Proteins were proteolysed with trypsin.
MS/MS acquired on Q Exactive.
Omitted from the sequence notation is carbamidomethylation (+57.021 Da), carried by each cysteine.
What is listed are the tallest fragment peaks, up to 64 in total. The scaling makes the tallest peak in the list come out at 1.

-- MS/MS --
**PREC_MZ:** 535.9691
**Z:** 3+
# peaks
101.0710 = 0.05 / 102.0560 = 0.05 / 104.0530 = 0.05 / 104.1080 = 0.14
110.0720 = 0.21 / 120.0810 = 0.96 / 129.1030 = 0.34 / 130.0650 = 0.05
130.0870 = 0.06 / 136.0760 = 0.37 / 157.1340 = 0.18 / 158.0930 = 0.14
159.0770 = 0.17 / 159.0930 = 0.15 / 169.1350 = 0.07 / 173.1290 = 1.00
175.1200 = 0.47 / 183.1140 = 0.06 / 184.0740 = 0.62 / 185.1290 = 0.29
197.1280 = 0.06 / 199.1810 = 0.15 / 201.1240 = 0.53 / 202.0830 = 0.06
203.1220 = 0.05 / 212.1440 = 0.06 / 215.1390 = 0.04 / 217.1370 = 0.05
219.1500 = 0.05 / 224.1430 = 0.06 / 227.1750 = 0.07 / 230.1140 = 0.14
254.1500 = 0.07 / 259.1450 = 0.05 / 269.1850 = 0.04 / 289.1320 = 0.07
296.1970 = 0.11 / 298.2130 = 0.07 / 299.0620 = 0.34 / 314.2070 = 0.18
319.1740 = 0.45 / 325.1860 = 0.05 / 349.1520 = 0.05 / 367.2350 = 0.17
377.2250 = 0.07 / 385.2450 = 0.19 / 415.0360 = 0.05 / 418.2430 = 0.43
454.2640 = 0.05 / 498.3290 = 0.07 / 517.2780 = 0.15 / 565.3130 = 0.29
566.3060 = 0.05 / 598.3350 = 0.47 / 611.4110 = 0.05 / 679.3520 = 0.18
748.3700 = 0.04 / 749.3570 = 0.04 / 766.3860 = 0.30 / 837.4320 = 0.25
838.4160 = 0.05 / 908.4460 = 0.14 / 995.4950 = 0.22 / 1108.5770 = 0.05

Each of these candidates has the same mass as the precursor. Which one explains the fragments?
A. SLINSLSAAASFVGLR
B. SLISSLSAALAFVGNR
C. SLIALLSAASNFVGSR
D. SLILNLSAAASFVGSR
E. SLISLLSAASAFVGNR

C
Matched b and y ions: 3 for A, 3 for B, 15 for C, 6 for D and 3 for E.

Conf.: 99%
Fragment annotation:
- immonium F, 120.08
- int. IA-CO, 157.13
- y1-NH3, 158.09
- int. SA, 159.08
- a2, 173.13
- y1, 175.12
- b2-H2O, 183.11
- int. SN-H2O, 184.07
- int. IA, 185.13
- int. LI-CO, 199.18
- b2, 201.12
- int. SN, 202.08
- int. LI, 227.18
- int. SAA, 230.11
- b3-H2O, 296.20
- int. LIA, 298.21
- b3, 314.21
- y3, 319.17
- int. SNF, 349.15
- b4-H2O, 367.24
- b4, 385.25
- y4, 418.24
- b5, 498.33
- y5, 565.31
- b6, 611.41
- y6, 679.35
- y7-H2O, 748.37
- y7-NH3, 749.36
- y7, 766.39
- y8, 837.43
- y9, 908.45
- y10, 995.50
- y11, 1108.58